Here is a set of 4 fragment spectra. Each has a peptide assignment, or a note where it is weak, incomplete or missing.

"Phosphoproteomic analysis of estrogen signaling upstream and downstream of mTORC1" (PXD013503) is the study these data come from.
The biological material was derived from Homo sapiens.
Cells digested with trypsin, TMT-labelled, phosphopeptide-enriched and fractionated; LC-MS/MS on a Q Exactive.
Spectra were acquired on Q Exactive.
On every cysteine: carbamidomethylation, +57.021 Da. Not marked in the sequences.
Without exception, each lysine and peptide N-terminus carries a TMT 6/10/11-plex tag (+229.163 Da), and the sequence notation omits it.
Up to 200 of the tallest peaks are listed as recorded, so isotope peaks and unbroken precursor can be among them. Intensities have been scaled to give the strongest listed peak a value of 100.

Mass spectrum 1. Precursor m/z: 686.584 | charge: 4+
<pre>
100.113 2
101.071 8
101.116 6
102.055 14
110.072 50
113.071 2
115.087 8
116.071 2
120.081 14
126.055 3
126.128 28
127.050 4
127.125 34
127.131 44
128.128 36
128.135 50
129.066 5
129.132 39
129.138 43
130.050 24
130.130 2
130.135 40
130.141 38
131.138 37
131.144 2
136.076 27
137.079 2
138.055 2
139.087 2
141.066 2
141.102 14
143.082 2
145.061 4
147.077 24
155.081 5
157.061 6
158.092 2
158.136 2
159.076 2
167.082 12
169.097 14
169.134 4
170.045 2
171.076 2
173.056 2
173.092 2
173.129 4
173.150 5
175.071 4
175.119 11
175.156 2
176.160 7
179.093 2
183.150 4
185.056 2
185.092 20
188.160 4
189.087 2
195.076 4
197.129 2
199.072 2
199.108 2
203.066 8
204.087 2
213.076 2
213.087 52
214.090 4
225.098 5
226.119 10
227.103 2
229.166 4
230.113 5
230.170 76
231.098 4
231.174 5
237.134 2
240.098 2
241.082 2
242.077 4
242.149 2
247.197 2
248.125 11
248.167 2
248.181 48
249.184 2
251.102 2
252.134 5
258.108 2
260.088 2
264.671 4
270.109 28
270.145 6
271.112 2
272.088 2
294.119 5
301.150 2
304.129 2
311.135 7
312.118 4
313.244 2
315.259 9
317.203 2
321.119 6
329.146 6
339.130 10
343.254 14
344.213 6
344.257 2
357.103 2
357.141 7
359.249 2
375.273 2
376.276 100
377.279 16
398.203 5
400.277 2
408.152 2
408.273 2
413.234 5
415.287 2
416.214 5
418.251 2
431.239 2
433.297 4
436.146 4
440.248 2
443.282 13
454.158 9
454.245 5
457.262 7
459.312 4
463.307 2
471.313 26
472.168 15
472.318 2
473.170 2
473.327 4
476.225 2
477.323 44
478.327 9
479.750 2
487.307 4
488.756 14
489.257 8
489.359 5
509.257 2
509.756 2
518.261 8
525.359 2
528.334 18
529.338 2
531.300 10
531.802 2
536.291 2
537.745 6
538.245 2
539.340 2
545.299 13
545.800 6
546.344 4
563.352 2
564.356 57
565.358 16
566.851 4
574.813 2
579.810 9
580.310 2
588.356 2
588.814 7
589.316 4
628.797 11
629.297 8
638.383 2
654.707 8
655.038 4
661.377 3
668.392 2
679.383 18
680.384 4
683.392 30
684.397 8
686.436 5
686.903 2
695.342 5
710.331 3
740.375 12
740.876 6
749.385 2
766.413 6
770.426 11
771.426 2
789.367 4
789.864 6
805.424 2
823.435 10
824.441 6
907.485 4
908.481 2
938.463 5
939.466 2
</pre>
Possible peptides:
1. IQPDSHS(+79.97)LSYGTLPDGSDSTK, near certain
Formula: C109[13C]8H186N27[15N]2O44P; Explained intensity: 69%; Bonds covered: 14 of 20; From protein: NIPA-like protein 2 (NIPAL2, Q9H841)
Fragment annotation: 376.276 -> y1, 230.170 -> tag ion, 564.356 -> y3, 213.087 -> internal PD, 128.135 -> reporter, 110.072 -> imm H, 477.323 -> y2, 127.131 -> reporter, 129.138 -> reporter, 130.135 -> reporter, 129.132 -> reporter, 130.141 -> reporter, 131.138 -> reporter, 128.128 -> reporter, 127.125 -> reporter, 683.392 -> b4, 270.109 -> internal PDG, 126.128 -> reporter, 136.076 -> imm Y, 471.313 -> b2, 185.092 -> internal PD-CO, 679.383 -> y4, 565.358 -> y3 M+1, 377.279 -> y1 M+1, 472.168 -> internal PDGSD, 488.756 -> b7-H3PO4^2, 343.254 -> b1, 545.299 -> b8-H3PO4^2, 628.797 -> b9-H2O^2, 770.426 -> b5, 823.435 -> y6, 226.119 -> internal QP, 478.327 -> y2 M+1, 315.259 -> a1, 101.071 -> imm Q, 684.397 -> b4 M+1, 489.257 -> b7-H3PO4^2 M+1, 203.066 -> internal DS, 629.297 -> b9-H2O^2 M+1, 518.261 -> y8^2, 357.141 -> internal PDGS, 588.814 -> b9-H3PO4^2, 545.800 -> b8-H3PO4^2 M+1, 789.864 -> b12-H2O^2 M+1, 766.413 -> y5, 537.745 -> b7^2, 824.441 -> y6 M+1, 938.463 -> y7, 231.174 -> tag ion M+1, 454.245 -> b6^2, 225.098 -> internal SH, 242.077 -> internal DGS-H2O, 907.485 -> b6, 589.316 -> b9-H3PO4^2 M+1, 175.071 -> internal DS-CO, 680.384 -> y4 M+1, 546.344 -> y3-H2O, 459.312 -> y2-H2O, 789.367 -> b12-H2O^2, 145.061 -> internal GS, 127.050 -> internal GS-H2O, 214.090 -> internal PD M+1, 710.331 -> b10-H2O^2, 661.377 -> y4-H2O, 137.079 -> imm Y M+1, 141.066 -> internal GT-H2O, 908.481 -> b6 M+1, 473.170 -> internal PDGSD M+1, 171.076 -> internal ST-H2O, 185.056 -> internal DS-H2O, 271.112 -> internal PDG M+1, 359.249 -> y1-NH3, 805.424 -> y6-H2O, 130.130 -> reporter, 131.144 -> reporter, 472.318 -> b2 M+1, 251.102 -> internal SY, 344.257 -> b1 M+1, 173.056 -> internal DG, 260.088 -> internal DGS, 939.466 -> y7 M+1, 509.756 -> y8-H2O^2 M+1, 189.087 -> internal ST, 538.245 -> b7^2 M+1, 771.426 -> b5 M+1, 509.257 -> y8-H2O^2, 749.385 -> y5-NH3, 159.076 -> internal GT

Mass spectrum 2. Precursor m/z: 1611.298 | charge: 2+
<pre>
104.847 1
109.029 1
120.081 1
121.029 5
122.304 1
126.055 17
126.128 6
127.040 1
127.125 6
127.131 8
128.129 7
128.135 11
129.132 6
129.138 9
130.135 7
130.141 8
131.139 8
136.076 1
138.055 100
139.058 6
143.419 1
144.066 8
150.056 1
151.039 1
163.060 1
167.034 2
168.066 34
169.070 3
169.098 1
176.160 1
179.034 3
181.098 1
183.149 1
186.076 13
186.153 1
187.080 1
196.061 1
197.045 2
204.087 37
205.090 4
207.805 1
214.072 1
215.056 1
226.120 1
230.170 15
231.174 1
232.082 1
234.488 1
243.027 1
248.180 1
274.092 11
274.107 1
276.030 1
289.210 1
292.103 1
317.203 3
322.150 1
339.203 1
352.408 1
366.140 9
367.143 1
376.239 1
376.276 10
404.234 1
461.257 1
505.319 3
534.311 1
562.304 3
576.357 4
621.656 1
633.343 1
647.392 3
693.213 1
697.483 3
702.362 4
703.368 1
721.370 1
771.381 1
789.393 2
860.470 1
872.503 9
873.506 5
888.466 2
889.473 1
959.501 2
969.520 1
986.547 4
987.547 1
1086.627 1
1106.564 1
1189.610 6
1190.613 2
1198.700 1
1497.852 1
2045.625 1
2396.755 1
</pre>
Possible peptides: not identified

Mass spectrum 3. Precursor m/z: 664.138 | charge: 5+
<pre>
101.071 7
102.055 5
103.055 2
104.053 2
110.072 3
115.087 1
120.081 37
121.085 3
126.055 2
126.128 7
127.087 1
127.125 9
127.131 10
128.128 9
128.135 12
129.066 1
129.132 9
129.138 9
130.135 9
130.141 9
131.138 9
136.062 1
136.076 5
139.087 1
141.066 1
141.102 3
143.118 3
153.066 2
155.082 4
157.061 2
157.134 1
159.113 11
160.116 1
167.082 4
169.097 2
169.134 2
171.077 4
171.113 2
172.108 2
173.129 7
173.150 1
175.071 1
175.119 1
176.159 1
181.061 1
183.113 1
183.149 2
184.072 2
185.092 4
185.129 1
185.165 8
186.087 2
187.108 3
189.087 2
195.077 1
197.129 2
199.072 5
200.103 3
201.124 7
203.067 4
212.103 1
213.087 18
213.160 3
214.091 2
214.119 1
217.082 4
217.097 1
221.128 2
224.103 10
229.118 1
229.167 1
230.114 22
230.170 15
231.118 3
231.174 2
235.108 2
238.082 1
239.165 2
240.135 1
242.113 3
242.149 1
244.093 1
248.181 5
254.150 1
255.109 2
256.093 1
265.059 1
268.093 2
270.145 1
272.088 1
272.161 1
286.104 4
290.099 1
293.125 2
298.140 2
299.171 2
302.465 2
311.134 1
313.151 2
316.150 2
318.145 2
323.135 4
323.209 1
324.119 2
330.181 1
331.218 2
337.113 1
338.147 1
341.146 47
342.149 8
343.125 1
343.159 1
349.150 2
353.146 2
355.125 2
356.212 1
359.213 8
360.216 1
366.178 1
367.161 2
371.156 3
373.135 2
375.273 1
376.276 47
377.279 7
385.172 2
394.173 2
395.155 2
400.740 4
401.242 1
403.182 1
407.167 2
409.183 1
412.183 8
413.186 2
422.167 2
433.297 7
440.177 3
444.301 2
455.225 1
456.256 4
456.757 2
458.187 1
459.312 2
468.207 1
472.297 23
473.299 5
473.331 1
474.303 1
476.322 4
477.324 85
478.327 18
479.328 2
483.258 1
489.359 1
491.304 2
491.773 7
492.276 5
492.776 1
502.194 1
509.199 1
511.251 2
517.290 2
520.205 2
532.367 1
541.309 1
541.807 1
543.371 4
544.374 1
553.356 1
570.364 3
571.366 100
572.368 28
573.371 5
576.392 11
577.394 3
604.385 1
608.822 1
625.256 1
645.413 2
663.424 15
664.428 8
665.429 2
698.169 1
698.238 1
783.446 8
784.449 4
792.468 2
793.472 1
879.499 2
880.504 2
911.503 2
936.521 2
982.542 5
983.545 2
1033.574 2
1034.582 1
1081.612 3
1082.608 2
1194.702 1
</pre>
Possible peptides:
1. ELVPDQAVISDSTFSLANS(+79.97)PGSESVTK, toss-up
2. ELVPDQAVIS(+79.97)DSTFSLANSPGSESVTK, long shot
3. ELVPDQAVISDSTFS(+79.97)LANSPGSESVTK, long shot
4. ELVPDQAVISDS(+79.97)TFSLANSPGSESVTK, long shot
Same sequence; the site is what is uncertain.
From protein: A-kinase anchor protein 13 (AKAP13, Q12802)
Fragment annotation, taking the likeliest candidate: 571.366 -> b3, 477.324 -> y2, 376.276 -> y1, 341.146 -> internal PDQ, 120.081 -> imm F, 572.368 -> b3 M+1, 472.297 -> b2, 478.327 -> y2 M+1, 213.087 -> internal PD, 230.170 -> tag ion, 128.135 -> reporter, 576.392 -> y3, 159.113 -> internal SV-CO, 127.131 -> reporter, 224.103 -> internal PGS-H2O, 131.138 -> reporter, 129.138 -> reporter, 130.141 -> reporter, 129.132 -> reporter, 130.135 -> reporter, 128.128 -> reporter, 127.125 -> reporter, 783.446 -> b5, 359.213 -> b1, 342.149 -> internal PDQ M+1, 412.183 -> internal PDQA, 185.165 -> internal LV-CO, 201.124 -> internal IS, 101.071 -> imm Q, 126.128 -> reporter, 377.279 -> y1 M+1, 173.129 -> internal IS-CO, 573.371 -> b3 M+2, 473.299 -> b2 M+1, 102.055 -> imm E, 199.072 -> internal SE-H2O, 982.542 -> b7, 203.067 -> internal SD, 155.082 -> internal PG, 543.371 -> a3, 185.092 -> internal PD-CO, 171.077 -> internal ST-H2O, 217.082 -> internal SE, 784.449 -> b5 M+1, 1081.612 -> b8, 143.118 -> internal AV-CO, 121.085 -> imm F M+1, 242.113 -> internal PGS, 213.160 -> internal LV, 187.108 -> internal SV, 371.156 -> internal PGSE, 577.394 -> y3 M+1, 200.103 -> internal QA, 792.468 -> y5, 983.545 -> b7 M+1, 171.113 -> internal AV, 879.499 -> y6, 911.503 -> b6, 444.301 -> a2, 298.140 -> internal ISD-H2O, 511.251 -> internal PDQAV, 169.097 -> internal SV-H2O, 189.087 -> internal ST, 235.108 -> internal FS, 316.150 -> internal ISD, 186.087 -> internal AN, 1082.608 -> b8 M+1, 645.413 -> y4-H2O, 214.091 -> internal PD M+1, 459.312 -> y2-H2O, 239.165 -> y2^2, 479.328 -> y2 M+2, 197.129 -> internal VP, 172.108 -> internal QA-CO, 231.174 -> tag ion M+1, 1033.574 -> y8, 880.504 -> y6 M+1, 299.171 -> internal QAV, 169.134 -> internal VP-CO, 331.218 -> a1, 936.521 -> y7, 413.186 -> internal PDQA M+1, 517.290 -> y8^2, 272.088 -> internal SDS-H2O, 793.472 -> y5 M+1, 544.374 -> a3 M+1, 127.087 -> internal PG-CO, 290.099 -> internal SDS, 244.093 -> internal DQ, 254.150 -> internal SLA-H2O, 183.113 -> internal IS-H2O, 608.822 -> y10-H3PO4^2, 175.071 -> internal SD-CO, 185.129 -> internal LA, 272.161 -> internal SLA, 474.303 -> b2 M+2, 217.097 -> internal FS-H2O, 403.182 -> internal ISDS, 360.216 -> b1 M+1, 157.134 -> internal LA-CO, 265.059 -> internal S(+79.97)P, 1194.702 -> b9, 323.209 -> y4-H2O^2, 343.159 -> internal PDQ M+2, 553.356 -> b3-H2O, 1034.582 -> y8 M+1, 160.116 -> internal SV-CO M+1, 458.187 -> internal PGSES

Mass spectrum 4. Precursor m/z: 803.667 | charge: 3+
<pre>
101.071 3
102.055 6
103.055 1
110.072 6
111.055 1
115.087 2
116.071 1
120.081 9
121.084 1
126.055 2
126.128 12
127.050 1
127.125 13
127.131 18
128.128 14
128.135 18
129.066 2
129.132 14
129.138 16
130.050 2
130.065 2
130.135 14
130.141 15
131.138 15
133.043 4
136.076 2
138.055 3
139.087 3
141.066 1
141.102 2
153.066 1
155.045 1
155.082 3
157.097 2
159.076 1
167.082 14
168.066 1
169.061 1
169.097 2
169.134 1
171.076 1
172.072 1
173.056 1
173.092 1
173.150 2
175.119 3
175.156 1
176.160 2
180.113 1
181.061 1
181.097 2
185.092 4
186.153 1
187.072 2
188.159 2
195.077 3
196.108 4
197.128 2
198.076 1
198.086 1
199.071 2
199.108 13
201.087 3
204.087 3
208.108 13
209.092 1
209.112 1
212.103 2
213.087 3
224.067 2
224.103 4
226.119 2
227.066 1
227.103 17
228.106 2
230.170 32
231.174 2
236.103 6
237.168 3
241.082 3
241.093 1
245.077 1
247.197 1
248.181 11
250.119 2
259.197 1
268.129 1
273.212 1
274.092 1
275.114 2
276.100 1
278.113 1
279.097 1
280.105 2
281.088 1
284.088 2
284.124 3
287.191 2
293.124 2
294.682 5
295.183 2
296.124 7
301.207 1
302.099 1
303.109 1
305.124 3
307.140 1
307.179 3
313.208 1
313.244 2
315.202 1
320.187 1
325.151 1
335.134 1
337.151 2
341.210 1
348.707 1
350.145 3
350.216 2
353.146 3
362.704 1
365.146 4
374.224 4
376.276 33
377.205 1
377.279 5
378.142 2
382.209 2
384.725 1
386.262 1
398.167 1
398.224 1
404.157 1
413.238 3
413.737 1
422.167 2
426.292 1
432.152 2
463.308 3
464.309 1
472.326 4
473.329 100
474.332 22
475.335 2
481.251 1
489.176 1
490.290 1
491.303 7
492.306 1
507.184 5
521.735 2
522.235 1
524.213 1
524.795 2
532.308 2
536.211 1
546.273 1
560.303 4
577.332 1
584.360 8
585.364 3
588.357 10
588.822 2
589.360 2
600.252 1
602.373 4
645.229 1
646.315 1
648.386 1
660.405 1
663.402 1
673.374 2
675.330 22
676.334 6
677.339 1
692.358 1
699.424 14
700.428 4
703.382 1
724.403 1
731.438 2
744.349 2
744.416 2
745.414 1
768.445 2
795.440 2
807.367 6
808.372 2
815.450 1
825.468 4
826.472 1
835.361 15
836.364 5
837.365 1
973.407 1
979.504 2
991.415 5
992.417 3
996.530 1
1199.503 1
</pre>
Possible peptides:
1. GSWDCSS(+79.97)PEGNGS(+79.97)PEPK, very likely
2. GSWDCS(+79.97)SPEGNGS(+79.97)PEPK, long shot
Same sequence; the site is what is uncertain.
Formula: C89[13C]8H149N23[15N]2O40P2S; Explained intensity: 63%; Bonds covered: 9 of 16; From protein: Transcription factor SOX-13 (SOX13, Q9UN79)
Fragment annotation, taking the likeliest candidate: 473.329 -> y2, 376.276 -> y1, 230.170 -> tag ion, 675.330 -> b4, 474.332 -> y2 M+1, 128.135 -> reporter, 127.131 -> reporter, 227.103 -> internal PE, 129.138 -> reporter, 130.141 -> reporter, 835.361 -> b5, 131.138 -> reporter, 699.424 -> y4, 128.128 -> reporter, 129.132 -> reporter, 130.135 -> reporter, 127.125 -> reporter, 199.108 -> internal PE-CO, 126.128 -> reporter, 584.360 -> y3-H2O, 807.367 -> a5, 102.055 -> imm E, 676.334 -> b4 M+1, 836.364 -> b5 M+1, 991.415 -> b7-H3PO4, 377.279 -> y1 M+1, 825.468 -> y6-H3PO4, 602.373 -> y3, 700.428 -> y4 M+1, 133.043 -> imm C(cam), 374.224 -> b2, 560.303 -> b3, 413.238 -> y6-H3PO4^2, 237.168 -> y2^2, 585.364 -> y3-H2O M+1, 284.124 -> internal PEG, 992.417 -> b7-H3PO4 M+1, 231.174 -> tag ion M+1, 187.072 -> internal EG, 808.372 -> a5 M+1, 350.216 -> y4^2, 475.335 -> y2 M+2, 287.191 -> b1, 768.445 -> y5-H3PO4, 532.308 -> a3, 228.106 -> internal PE M+1, 172.072 -> internal GN, 159.076 -> internal EG-CO, 209.092 -> internal PE-H2O, 413.737 -> y6-H3PO4^2 M+1, 837.365 -> b5 M+2, 826.472 -> y6-H3PO4 M+1, 169.061 -> internal EG-H2O, 677.339 -> b4 M+2, 996.530 -> y8-H3PO4, 341.210 -> y4-H2O^2, 259.197 -> a1, 384.725 -> y5-H3PO4^2, 398.167 -> internal PEGN